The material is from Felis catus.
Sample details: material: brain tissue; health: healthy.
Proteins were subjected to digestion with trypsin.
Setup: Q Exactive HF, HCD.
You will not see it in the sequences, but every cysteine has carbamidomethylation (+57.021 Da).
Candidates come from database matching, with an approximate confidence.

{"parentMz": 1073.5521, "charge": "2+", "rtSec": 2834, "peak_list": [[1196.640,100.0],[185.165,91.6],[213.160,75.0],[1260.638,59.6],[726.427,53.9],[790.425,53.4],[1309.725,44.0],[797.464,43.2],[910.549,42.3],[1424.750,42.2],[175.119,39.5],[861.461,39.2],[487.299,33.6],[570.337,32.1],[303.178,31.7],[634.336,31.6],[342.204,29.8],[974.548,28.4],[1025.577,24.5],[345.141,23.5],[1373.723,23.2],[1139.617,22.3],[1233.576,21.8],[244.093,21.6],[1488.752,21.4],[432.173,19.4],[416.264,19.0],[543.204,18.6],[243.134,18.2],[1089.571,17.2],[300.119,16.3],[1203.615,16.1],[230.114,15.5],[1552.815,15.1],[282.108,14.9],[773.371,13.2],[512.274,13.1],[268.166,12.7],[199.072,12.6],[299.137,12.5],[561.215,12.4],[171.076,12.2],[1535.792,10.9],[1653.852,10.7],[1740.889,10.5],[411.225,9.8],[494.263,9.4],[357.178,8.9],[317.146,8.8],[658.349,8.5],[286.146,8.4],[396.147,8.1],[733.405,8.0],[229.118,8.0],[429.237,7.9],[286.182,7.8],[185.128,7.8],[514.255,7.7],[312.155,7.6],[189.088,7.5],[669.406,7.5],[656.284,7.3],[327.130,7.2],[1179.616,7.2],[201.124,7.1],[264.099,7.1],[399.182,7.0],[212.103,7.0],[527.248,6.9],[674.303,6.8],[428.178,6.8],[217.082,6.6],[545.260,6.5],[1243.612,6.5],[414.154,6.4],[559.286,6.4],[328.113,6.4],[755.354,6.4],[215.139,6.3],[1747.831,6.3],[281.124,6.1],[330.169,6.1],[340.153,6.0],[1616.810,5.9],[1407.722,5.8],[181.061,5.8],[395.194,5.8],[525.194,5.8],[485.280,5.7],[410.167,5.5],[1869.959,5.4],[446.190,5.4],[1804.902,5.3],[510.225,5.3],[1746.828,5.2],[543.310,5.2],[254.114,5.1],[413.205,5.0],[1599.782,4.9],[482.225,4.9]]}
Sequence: VIESTQDLGNDLAGVM(+15.99)ALQR (very high, 99%)
PTMs: oxidation on M16
Share of listed intensity explained: 81%
Backbone bonds with an ion: 18 of 19
Taxon: Felis catus
Peak annotations: [(171.076, "internal ST-H2O"), (175.119, "y1"), (185.165, "a2"), (189.088, "internal ST"), (199.072, "internal ES-H2O"), (201.124, "internal DL-CO"), (212.103, "internal TQ-H2O"), (213.160, "b2"), (215.139, "internal IE-CO"), (217.082, "internal ES"), (229.118, "internal DL"), (230.114, "internal TQ"), (243.134, "internal IE"), (244.093, "internal QD"), (299.137, "internal STQ-H2O"), (303.178, "y2"), (312.155, "internal IES-H2O"), (317.146, "internal STQ"), (327.130, "internal TQD-H2O"), (330.169, "internal IES"), (342.204, "b3"), (345.141, "internal TQD"), (357.178, "internal QDL"), (411.225, "b4-H2O"), (416.264, "y3"), (429.237, "b4"), (432.173, "internal STQD"), (446.190, "internal ESTQ"), (487.299, "y4"), (512.274, "b5-H2O"), (570.337, "y5-CH4SO"), (634.336, "y5"), (669.406, "y6-CH4SO"), (726.427, "y7-CH4SO"), (733.405, "y6"), (755.354, "b7-H2O"), (773.371, "b7"), (790.425, "y7"), (797.464, "y8-CH4SO"), (861.461, "y8"), (910.549, "y9-CH4SO"), (974.548, "y9"), (1025.577, "y10-CH4SO"), (1089.571, "y10"), (1139.617, "y11-CH4SO"), (1196.640, "y12-CH4SO"), (1203.615, "y11"), (1243.612, "y12-NH3"), (1260.638, "y12"), (1309.725, "y13-CH4SO"), (1373.723, "y13"), (1424.750, "y14-CH4SO"), (1488.752, "y14"), (1552.815, "y15-CH4SO"), (1599.782, "y15-NH3"), (1616.810, "y15"), (1653.852, "y16-CH4SO"), (1740.889, "y17-CH4SO"), (1804.902, "y17")]
Probable second peptide in the scan: LATLPSTLDPAEYDVSPEAR, 2+, precursor 1073.04. Ions: b2 185.128, y5 559.286, y6 658.349, y11 1233.576, y16 1746.828